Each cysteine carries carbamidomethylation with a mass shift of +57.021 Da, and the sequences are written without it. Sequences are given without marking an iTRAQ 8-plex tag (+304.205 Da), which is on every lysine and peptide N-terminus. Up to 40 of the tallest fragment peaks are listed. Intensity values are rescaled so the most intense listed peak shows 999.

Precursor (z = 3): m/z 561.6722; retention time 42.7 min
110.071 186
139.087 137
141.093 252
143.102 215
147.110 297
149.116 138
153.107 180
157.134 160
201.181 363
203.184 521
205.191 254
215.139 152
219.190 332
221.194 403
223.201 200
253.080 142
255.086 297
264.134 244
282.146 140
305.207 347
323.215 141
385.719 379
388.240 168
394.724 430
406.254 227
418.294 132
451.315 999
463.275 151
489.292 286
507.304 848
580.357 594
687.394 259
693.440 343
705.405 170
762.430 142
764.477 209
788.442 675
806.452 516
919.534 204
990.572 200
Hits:
* TTPTTLALEK (almost certain)
Mods: only the fixed ones
Formula: C61[13C]14H131N17[15N]2O23
Mass error: -7.6 ppm
Share of listed intensity explained: 47%
Cleavages seen: 8 of 9
Observed mass: 1681.995 Da
Stretches of unproven order: P3-T4
Fragment matches: 215.139 int TL, 406.254 b_1, 451.315 y_1, 489.292 b_2-H2O, 507.304 b_2, 580.357 y_2, 687.394 b_4-H2O, 693.440 y_3, 705.405 b_4, 764.477 y_4, 788.442 b_5-H2O, 806.452 b_5, 919.534 b_6, 990.572 b_7

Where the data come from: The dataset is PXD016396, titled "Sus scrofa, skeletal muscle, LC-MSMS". In terms of species, the sample is from Sus scrofa domesticus. Conditions of this sample: run type: fraction series; strain: Duroc x Landrace x Large White crossbred; material: longissimus dorsi skeletal muscle; multiplexed diets: control (1.31% lysine), lysine deficiency (0.83% lysine), lysine rescue, pooled reference; fraction: 14. For digestion, trypsin was used. Instrument: Orbitrap Fusion; fragmentation: HCD.